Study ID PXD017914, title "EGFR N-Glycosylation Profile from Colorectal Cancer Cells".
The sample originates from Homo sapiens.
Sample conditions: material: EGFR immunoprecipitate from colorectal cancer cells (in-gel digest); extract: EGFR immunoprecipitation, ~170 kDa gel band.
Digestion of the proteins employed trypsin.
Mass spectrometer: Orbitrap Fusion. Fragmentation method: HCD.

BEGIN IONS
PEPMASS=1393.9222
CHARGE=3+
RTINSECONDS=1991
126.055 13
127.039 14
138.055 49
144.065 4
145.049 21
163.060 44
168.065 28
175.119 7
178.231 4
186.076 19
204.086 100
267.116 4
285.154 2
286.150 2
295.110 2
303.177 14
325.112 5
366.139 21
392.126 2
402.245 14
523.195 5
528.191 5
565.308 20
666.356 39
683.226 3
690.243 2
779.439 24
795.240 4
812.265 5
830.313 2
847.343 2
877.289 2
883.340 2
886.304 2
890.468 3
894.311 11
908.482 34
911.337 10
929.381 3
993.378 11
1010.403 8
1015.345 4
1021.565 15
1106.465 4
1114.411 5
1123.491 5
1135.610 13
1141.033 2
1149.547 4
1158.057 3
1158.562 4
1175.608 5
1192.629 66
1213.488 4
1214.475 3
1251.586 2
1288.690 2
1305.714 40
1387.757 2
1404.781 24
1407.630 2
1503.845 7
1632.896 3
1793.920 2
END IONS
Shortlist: none found